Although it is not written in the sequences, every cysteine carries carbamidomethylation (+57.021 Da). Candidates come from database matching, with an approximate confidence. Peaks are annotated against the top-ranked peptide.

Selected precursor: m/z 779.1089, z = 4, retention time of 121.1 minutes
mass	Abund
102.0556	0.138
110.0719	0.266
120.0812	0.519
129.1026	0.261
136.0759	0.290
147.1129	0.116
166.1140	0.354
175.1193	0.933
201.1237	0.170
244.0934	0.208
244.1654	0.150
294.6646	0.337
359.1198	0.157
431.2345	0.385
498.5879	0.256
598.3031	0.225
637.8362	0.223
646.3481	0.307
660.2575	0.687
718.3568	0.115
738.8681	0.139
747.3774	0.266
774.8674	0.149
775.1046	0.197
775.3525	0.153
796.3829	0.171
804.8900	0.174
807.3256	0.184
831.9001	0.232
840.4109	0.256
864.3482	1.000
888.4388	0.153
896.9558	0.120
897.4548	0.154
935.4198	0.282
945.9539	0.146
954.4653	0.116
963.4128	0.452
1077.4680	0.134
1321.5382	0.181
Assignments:
  175.1193 y1 +R
  166.1140 y2^2+ +R
  294.6646 y5^2+ +AGE
  646.3481 y11^2+
  431.2345 y11^3+
  747.3774 y13^2+ +SD
  498.5879 y13^3+
  804.8900 y14^2+ +D
  840.4109 y15^2+ +A
  896.9558 y16^2+ +L
  598.3031 y16^3+
  954.4653 y17^2+ +D
  660.2575 b6
  807.3256 b7 +F
  864.3482 b8 +G
  963.4128 b9 +V
  1077.4680 b10 +N
  1321.5382 b12 +ED
  637.8362 y11-17^2+
  738.8681 y13-17^2+
  796.3829 y14-17^2+
  831.9001 y15-17^2+
  888.4388 y16-17^2+
  945.9539 y17-17^2+
  935.4198 a9
  244.0934 int. NE
  359.1198 int. NED
  102.0556 immonium E
  120.0812 immonium F
  136.0759 immonium Y
  897.4548 y16^2+ M+1
Match: GDRSEDFGVNEDLADSDARALYEAGERR, confident, 99%
Elemental formula: C127H197N41O51
Calculated mass: 3112.4082 Da
Error: -0.6 ppm
Source protein: Annexin A1 (ANXA1, P04083)
Protein positions: 186-213
Organism: Homo sapiens
Neutral mass: 3112.406 Da
Order taken from the database: G1-D6, S16-D17, A18-E23, A24-E26

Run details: In terms of species, the sample is from Homo sapiens. Sample conditions: material: peripheral blood mononuclear cells; treatment: inflammatory stimulation plus dexamethasone; extract: cytoplasmic proteins. Digestion: trypsin. Fragmentation technique: HCD.